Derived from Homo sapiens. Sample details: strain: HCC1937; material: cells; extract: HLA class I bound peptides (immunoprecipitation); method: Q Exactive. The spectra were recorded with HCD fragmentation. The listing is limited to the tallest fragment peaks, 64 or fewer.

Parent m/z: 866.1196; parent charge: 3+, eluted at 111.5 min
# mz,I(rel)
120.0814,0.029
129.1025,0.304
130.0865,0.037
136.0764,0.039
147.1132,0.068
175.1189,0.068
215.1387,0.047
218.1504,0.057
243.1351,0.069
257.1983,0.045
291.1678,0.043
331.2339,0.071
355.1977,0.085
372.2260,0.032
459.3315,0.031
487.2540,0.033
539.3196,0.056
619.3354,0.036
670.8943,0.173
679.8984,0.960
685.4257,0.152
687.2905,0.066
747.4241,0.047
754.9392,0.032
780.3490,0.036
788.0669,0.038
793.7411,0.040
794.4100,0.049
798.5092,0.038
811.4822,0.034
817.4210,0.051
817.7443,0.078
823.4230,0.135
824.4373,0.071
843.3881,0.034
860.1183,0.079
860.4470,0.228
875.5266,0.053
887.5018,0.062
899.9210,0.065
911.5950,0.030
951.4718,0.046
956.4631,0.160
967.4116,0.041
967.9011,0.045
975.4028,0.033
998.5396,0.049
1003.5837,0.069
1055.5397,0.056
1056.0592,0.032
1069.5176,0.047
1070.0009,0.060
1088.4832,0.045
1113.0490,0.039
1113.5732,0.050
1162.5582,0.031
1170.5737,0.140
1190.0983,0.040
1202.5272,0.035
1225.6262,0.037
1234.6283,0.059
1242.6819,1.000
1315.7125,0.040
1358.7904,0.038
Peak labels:
- 147.1132: y1 +K
- 218.1504: y2 +A
- 331.2339: y3 +L
- 459.3315: y4 +K
- 685.4257: y6 +PE
- 798.5092: y7 +I
- 911.5950: y8 +L
- 754.9392: y14^2
- 811.4822: y15^2 +I
- 1055.5397: y19^2
- 1113.0490: y20^2 +D
- 1170.5737: y21^2 +D
- 1234.6283: y22^2 +K
- 823.4230: y22^3
- 257.1983: b2 +KK
- 129.1025: b2^2
- 372.2260: b3 +D
- 487.2540: b4 +D
- 975.4028: b8
- 1088.4832: b9 +I
- 1202.5272: b11 +GG
- 843.3881: b15^2
- 899.9210: b16^2 +L
- 956.4631: b17^2 +I
- 1069.5176: b19^2 +PE
- 1190.0983: b21^2 +KL
- 1225.6262: b22^2 +A
- 130.0865: y1-NH3
- 355.1977: b3-NH3
- 860.1183: p-H2O^3
- 860.4470: p-NH3^3
- 539.3196: int PEKLA
Call: KKDDDDEEIGGPKEELIPEKLAK (prob. 0.99)
PTMs: none
Calculated monoisotopic mass: 2595.3279 Da
Share of listed intensity explained: 40%
Protein's organism: Homo sapiens
Order not fixed by the main ion series: D5-E8, P12-E15, P18-E19